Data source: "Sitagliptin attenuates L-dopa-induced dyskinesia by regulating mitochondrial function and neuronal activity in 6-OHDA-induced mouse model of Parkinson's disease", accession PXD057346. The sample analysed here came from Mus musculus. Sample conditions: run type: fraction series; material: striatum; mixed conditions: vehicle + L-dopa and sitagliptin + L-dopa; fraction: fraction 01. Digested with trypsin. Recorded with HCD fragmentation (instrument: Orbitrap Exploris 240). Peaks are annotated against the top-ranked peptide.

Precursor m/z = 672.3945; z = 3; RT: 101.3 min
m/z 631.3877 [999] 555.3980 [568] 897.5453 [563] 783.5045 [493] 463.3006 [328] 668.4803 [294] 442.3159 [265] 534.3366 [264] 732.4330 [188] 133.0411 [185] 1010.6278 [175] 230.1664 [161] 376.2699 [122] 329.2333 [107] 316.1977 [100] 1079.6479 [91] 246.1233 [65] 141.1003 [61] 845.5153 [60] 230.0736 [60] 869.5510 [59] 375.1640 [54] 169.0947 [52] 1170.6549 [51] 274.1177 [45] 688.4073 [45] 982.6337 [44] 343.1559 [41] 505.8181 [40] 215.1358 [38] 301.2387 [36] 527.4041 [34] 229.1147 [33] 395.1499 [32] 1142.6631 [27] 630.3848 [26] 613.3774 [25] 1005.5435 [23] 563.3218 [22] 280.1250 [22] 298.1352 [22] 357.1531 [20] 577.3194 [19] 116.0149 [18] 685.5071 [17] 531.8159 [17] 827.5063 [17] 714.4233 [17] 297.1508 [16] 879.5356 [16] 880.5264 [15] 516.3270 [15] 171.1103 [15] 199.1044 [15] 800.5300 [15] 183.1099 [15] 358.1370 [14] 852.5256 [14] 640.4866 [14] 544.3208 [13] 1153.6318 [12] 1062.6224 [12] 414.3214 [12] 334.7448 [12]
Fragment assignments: y1 +K(+229.16) 376.2699, y2 +S 463.3006, y3 +A 534.3366, y4 +P 631.3877, y4++ 316.1977, y5 +T 732.4330, y6 +L 845.5153, y7 +C(+57.02) 1005.5435, b1 +(+229.16)-V 329.2333, b2 +L 442.3159, b3 +I 555.3980, b4 +I 668.4803, b5 +D 783.5045, b6 +N 897.5453, b7 +L 1010.6278, b8 +C(+57.02) 1170.6549, y3-H2O 516.3270, y4-H2O 613.3774, y5-H2O 714.4233, y6-H2O 827.5063, b6-H2O 879.5356, b6-NH3 880.5264, b8-NH3 1153.6318, a1 301.2387, a2 414.3214, a3 527.4041, a4 640.4866, a6 869.5510, a7 982.6337, a8 1142.6631, internal-PA-CO 141.1003, internal-PA 169.0947, internal-TP-CO 171.1103, internal-TP 199.1044, internal-LT 215.1358, internal-ID 229.1147, internal-DN 230.0736, internal-LC(+57.02)-CO 246.1233, internal-LC(+57.02) 274.1177, internal-IDN 343.1559, internal-C(+57.02)LT-H2O 357.1531, internal-C(+57.02)LT 375.1640, C(cam) immonium 133.0411, tag ion 230.1664
Call: (+229.16)-VLIIDNLC(+57.02)LTPASK(+229.16), very high, 99%
PTMs: a TMT 6/10/11-plex tag on the N-terminus, carbamidomethylation on C8 and a TMT 6/10/11-plex tag on K14
Elemental formula: C85[13C]8H161N19[15N]2O25S
Mass error: -14.2 ppm
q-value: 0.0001
Taxon: Mus musculus
Observed mass: 2014.162 Da
Order taken from the database: none